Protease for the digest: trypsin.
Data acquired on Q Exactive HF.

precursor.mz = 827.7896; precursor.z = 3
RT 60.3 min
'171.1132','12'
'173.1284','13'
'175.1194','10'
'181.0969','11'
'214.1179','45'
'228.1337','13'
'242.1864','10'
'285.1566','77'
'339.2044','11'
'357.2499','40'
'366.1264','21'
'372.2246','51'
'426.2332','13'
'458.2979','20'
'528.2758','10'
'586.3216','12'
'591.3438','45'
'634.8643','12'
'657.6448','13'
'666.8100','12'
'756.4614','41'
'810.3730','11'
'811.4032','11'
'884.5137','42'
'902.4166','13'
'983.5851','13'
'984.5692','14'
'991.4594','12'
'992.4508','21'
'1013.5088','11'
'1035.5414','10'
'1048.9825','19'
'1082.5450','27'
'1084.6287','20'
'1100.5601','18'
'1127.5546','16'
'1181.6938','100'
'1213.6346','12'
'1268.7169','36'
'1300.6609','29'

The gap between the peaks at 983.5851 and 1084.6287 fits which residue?
Taking the difference yields 101.0436, in agreement with threonine (T), residue mass 101.0477.

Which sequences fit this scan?
- LKSAADELNASLSPTVQAQVTPIK, 0.99

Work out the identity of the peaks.
357.25: y3
458.30: y4
756.46: y7
884.51: y8
983.59: y9
1084.63: y10
1181.69: y11
591.34: y11^2
1268.72: y12
634.86: y12^2
242.19: b2
586.32: b6
1013.51: b10
1100.56: b11
1213.63: b12
1300.66: b13
1082.55: b11-H2O
228.13: internal LN
426.23: internal PTVQ

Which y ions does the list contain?
y3, y4, y7, y8, y9, y10, y11 and y12.